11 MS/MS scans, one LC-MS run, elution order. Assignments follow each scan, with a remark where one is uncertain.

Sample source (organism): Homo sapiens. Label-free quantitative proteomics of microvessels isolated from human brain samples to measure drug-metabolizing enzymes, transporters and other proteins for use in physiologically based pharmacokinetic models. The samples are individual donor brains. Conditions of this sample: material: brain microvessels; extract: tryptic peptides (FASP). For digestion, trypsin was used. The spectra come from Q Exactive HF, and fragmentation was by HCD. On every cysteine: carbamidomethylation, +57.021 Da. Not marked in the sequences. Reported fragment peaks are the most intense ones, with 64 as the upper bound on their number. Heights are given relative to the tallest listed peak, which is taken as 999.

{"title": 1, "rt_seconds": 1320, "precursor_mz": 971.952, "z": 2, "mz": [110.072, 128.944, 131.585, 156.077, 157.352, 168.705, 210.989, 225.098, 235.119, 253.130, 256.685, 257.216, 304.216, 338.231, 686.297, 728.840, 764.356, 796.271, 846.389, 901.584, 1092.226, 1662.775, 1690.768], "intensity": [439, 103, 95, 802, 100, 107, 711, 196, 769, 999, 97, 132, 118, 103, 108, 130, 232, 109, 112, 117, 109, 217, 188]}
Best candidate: SHHGEHERPEFIAYPH
Certainty: very likely, 90%
Elemental formula: C87H119N27O25
Monoisotopic mass: 1941.8870 Da
Bonds covered: 5 of 15
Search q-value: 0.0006
Taxon: Homo sapiens
Ions assigned:
110.072 → imm(H)
156.077 → y1
225.098 → b2
235.119 → y2-H2O
253.130 → y2
728.840 → b12^2
764.356 → b13^2
1662.775 → a14
1690.768 → b14

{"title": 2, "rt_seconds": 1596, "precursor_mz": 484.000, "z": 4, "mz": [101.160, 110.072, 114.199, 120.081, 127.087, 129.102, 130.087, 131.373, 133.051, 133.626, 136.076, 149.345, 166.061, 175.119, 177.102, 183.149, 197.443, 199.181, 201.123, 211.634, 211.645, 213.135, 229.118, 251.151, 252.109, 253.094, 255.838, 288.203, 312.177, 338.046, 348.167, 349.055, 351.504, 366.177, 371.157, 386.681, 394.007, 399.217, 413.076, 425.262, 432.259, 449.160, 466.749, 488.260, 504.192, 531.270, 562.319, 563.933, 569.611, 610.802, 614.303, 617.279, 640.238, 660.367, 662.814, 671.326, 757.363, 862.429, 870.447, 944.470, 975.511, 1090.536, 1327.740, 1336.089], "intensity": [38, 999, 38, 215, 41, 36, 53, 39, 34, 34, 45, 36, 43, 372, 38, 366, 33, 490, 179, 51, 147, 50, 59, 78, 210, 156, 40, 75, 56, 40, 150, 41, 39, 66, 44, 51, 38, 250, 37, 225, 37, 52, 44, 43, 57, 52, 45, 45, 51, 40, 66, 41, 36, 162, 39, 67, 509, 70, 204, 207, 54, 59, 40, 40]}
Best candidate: LIDLHNHDLGENHHLR
Certainty: near certain, 99%
Elemental formula: C83H129N29O25
Monoisotopic mass: 1931.9714 Da
Bonds covered: 11 of 15
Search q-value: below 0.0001
Taxon: Homo sapiens
Ions assigned:
110.072 → imm(H)
175.119 → y1
199.181 → a2
213.135 → y3^2
288.203 → y2
366.177 → internal DLH
425.262 → y3
488.260 → y8^2
504.192 → internal HNHD
531.270 → y13^3
562.319 → y4
569.611 → y14^3
614.303 → y10^2
662.814 → y11-NH3^2
671.326 → y11^2
862.429 → y7
975.511 → y8
1090.536 → y9

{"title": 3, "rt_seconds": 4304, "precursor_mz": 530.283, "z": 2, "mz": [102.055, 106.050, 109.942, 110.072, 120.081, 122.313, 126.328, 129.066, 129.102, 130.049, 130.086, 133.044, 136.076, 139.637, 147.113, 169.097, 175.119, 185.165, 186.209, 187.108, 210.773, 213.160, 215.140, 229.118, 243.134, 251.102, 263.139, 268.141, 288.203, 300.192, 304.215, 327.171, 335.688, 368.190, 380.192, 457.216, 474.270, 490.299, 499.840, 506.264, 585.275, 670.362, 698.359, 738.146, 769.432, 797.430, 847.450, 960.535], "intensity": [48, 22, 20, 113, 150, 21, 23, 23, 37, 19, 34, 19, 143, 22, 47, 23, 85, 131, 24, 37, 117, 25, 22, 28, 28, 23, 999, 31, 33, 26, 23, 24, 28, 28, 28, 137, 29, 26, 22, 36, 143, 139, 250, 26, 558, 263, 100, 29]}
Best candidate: QRGDQLVPF
Certainty: very likely, 95%
Elemental formula: C47H74N14O14
Monoisotopic mass: 1058.5509 Da
Bonds covered: 4 of 8
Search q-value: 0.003
Taxon: Homo sapiens
Ions assigned:
120.081 → imm(F)
185.165 → internal LV-CO
213.160 → internal LV
263.139 → y2
268.141 → b2-NH3
457.216 → b4
585.275 → b5
670.362 → a6
698.359 → b6
769.432 → a7
797.430 → b7

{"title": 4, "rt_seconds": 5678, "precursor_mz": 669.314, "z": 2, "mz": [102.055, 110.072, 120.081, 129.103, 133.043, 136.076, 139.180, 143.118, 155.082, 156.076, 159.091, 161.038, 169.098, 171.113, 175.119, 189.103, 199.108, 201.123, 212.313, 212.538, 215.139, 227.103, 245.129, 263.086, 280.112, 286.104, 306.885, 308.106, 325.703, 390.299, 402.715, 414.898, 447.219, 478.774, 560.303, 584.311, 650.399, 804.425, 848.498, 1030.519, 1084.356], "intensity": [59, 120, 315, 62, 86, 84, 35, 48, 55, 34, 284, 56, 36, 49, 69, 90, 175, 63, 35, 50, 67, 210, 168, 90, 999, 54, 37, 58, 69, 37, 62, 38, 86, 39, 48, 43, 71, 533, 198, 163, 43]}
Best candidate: CFPEPFINEGK
Certainty: likely, 75%
Alternatives: other (long shot, 25%)
Ions assigned:
102.055 → imm(E)
120.081 → imm(F)
129.103 → y1-H2O
133.043 → a1
199.108 → internal PE-CO
227.103 → internal PE
245.129 → internal FP
280.112 → a2
308.106 → b2
402.715 → y7^2
447.219 → y4
560.303 → y5
584.311 → internal PEPFI
804.425 → y7
1030.519 → y9

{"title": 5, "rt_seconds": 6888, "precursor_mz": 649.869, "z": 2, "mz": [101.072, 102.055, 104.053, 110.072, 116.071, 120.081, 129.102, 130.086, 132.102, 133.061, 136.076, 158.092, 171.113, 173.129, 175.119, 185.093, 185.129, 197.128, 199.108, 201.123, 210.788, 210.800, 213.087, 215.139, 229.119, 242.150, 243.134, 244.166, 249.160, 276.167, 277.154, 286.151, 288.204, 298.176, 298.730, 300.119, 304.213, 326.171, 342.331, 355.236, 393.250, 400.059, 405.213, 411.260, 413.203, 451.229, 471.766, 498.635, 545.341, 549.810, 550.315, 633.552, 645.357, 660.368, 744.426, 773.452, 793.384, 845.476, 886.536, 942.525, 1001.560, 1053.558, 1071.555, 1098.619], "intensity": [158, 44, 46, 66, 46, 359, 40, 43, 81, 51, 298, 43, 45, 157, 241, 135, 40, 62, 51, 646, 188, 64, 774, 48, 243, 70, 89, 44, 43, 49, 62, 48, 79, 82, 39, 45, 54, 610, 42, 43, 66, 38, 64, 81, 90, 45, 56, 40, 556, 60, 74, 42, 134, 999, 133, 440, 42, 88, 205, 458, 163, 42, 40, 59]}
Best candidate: LSPDLIDGVLTR
Certainty: near certain, 99%
Elemental formula: C57H99N15O19
Monoisotopic mass: 1297.7242 Da
Bonds covered: 8 of 11
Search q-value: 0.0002
Taxon: Homo sapiens
Ions assigned:
158.092 → y1-NH3
173.129 → a2
175.119 → y1
185.093 → internal SP
197.128 → internal LT-H2O
201.123 → b2
213.087 → internal PD
215.139 → internal LT
229.119 → internal DL
276.167 → y2
298.176 → b3
300.119 → internal SPD
326.171 → internal PDL
413.203 → b4
545.341 → y5
549.810 → y10^2
550.315 → y10^2 13C
660.368 → y6
773.452 → y7
886.536 → y8
1001.560 → y9
1098.619 → y10

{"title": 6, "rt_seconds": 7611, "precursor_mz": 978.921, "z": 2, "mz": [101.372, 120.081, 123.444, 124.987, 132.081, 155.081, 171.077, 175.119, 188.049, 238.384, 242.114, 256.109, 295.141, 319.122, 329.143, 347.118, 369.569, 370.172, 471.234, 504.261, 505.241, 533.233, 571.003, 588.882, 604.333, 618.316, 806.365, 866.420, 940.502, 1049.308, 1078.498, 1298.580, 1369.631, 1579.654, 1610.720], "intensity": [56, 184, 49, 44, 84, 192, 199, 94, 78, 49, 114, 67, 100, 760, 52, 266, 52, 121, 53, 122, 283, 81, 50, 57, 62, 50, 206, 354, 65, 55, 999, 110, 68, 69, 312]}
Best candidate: CWPGSAGYPDFTNPTMR
Certainty: very likely, 90%
Elemental formula: C86H121N23O26S2
Monoisotopic mass: 1955.8295 Da
Bonds covered: 7 of 16
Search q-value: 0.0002
Taxon: Homo sapiens
Ions assigned:
120.081 → imm(F)
155.081 → internal PG
175.119 → y1
242.114 → internal PGS
319.122 → a2
347.118 → b2
370.172 → internal PGSAG
504.261 → y4
533.233 → internal PGSAGY
866.420 → y7
1078.498 → y9
1298.580 → y11
1369.631 → y12
1610.720 → y15

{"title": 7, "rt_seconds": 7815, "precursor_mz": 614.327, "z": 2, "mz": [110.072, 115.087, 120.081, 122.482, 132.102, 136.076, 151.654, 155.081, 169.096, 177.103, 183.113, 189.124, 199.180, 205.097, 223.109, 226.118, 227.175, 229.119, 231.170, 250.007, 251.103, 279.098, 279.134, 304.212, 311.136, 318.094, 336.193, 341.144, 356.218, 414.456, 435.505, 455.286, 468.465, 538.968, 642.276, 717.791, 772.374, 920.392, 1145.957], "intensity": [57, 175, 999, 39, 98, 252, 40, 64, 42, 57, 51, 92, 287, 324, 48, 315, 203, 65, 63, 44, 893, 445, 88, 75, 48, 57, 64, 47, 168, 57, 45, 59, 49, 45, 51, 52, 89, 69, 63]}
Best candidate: LLEVSDDPQVL
Certainty: very likely, 95%
Elemental formula: C54H90N12O20
Monoisotopic mass: 1226.6394 Da
Bonds covered: 6 of 10
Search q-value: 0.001
Taxon: Homo sapiens
Ions assigned:
132.102 → y1
199.180 → a2
227.175 → b2
231.170 → y2
356.218 → b3
455.286 → b4
772.374 → b7

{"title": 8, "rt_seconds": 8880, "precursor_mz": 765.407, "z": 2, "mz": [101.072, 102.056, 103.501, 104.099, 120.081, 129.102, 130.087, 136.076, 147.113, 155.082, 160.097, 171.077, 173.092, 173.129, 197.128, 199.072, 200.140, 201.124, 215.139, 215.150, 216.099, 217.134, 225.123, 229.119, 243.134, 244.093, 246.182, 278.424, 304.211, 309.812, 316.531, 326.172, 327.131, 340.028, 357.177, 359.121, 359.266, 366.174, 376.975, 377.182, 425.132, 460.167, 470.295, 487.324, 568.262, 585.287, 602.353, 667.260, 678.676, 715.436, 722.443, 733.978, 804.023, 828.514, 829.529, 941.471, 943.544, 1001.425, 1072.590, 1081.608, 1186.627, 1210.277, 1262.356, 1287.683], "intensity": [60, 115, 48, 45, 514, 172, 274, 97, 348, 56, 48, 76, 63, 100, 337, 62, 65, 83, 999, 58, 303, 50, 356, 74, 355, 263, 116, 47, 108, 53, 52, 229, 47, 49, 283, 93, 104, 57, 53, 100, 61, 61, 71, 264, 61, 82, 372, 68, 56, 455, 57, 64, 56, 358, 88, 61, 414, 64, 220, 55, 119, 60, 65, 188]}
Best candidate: ELTNEDLLDQLVK
Certainty: near certain, 99%
Elemental formula: C66H112N16O25
Monoisotopic mass: 1528.7985 Da
Bonds covered: 11 of 12
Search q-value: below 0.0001
Taxon: Homo sapiens
Ions assigned:
101.072 → imm(Q)
102.056 → a1
129.102 → y1-H2O
130.087 → y1-NH3
147.113 → y1
201.124 → internal DL-CO
215.139 → a2
216.099 → internal TN
225.123 → b2-H2O
229.119 → internal DL
243.134 → b2
244.093 → internal NE
246.182 → y2
326.172 → b3-H2O
357.177 → internal LDQ
359.121 → internal NED
359.266 → y3
460.167 → internal TNED
470.295 → y4-NH3
487.324 → y4
602.353 → y5
715.436 → y6
828.514 → y7
943.544 → y8
1072.590 → y9
1186.627 → y10
1287.683 → y11

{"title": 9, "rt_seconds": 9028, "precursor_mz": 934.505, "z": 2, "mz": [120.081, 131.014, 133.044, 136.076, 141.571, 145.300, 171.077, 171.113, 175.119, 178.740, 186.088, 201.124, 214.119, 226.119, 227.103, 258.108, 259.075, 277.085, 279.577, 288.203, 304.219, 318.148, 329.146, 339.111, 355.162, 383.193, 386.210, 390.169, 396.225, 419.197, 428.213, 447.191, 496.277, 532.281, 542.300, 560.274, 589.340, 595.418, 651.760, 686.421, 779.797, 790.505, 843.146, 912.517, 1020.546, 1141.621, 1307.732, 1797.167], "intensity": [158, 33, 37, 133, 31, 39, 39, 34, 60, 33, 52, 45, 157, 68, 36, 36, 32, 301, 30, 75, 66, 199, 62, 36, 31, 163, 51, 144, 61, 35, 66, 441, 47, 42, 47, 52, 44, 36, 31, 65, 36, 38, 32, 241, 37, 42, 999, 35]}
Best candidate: GLM(ox)EIPANLPEGIVEIR picked at isotope +1
Certainty: near certain, 99%
Elemental formula: C82H139N21O26S
Monoisotopic mass: 1865.9921 Da
Bonds covered: 8 of 16
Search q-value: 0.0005
Taxon: Homo sapiens
Ions assigned:
171.113 → b2
175.119 → y1
186.088 → internal AN
227.103 → internal PE
259.075 → internal M(ox)E-H2O
277.085 → internal M(ox)E
288.203 → y2
318.148 → b3
383.193 → b4-CH4SO
390.169 → internal LM(ox)E
396.225 → internal IPAN
419.197 → a4
447.191 → b4
496.277 → b5-CH4SO
532.281 → a5
560.274 → b5
686.421 → y6
912.517 → y8
1307.732 → y12

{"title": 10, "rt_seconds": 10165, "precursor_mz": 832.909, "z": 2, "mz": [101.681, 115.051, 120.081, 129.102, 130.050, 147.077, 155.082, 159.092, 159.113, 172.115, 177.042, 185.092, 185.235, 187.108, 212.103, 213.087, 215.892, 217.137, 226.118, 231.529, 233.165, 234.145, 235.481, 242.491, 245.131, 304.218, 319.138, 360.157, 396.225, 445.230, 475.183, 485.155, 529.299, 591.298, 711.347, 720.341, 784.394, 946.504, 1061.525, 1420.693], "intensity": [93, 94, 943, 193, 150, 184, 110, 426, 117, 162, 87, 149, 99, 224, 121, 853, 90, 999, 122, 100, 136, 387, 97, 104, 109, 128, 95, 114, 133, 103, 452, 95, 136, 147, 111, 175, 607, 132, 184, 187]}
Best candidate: MLPDFDLLEDIESK
Certainty: very likely, 90%
Elemental formula: C74H117N15O26S
Monoisotopic mass: 1663.8015 Da
Bonds covered: 6 of 13
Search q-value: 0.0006
Taxon: Homo sapiens
Ions assigned:
120.081 → imm(F)
129.102 → y1-H2O
217.137 → a2
234.145 → y2
245.131 → b2
360.157 → internal PDF
475.183 → internal PDFD
591.298 → y5
720.341 → y6
946.504 → y8
1061.525 → y9
1420.693 → y12

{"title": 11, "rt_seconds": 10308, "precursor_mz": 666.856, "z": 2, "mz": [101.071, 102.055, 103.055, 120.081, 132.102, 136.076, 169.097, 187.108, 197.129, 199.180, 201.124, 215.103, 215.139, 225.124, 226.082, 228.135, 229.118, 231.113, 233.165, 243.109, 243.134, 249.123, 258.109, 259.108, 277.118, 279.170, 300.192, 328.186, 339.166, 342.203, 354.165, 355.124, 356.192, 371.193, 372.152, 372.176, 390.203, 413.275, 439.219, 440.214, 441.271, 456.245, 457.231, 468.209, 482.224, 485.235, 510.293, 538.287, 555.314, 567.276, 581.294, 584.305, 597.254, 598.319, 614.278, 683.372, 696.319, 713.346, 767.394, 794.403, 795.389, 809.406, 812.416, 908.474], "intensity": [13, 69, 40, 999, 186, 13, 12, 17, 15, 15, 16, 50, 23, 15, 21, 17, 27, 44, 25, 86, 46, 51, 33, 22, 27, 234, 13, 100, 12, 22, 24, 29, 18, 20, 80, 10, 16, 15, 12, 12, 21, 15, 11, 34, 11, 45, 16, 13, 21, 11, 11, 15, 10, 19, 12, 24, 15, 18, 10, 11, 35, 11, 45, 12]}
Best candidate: VDLLNQEIEFL
Certainty: near certain, 99%
Elemental formula: C61H97N13O20
Monoisotopic mass: 1331.6973 Da
Bonds covered: 8 of 10
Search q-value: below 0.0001
Taxon: Homo sapiens
Ions assigned:
101.071 → imm(Q)
102.055 → imm(E)
120.081 → imm(F)
132.102 → y1
187.108 → a2
201.124 → internal DL-CO
215.103 → b2
215.139 → internal EI-CO
225.124 → internal EI-H2O
228.135 → internal LN
229.118 → internal DL
243.109 → internal NQ
243.134 → internal EI
249.123 → internal EF-CO
258.109 → internal QE
259.108 → internal EF-H2O
277.118 → internal EF
279.170 → y2
300.192 → a3
328.186 → b3
342.203 → internal DLL
354.165 → internal EIE-H2O
356.192 → internal LNQ
371.193 → internal QEI
372.152 → internal NQE
372.176 → internal EIE
390.203 → y3-H2O
413.275 → a4
441.271 → b4
456.245 → internal DLLN
485.235 → internal LNQE
538.287 → b5-NH3
555.314 → b5
683.372 → b6
794.403 → b7-H2O
795.389 → b7-NH3
812.416 → b7
908.474 → b8-NH3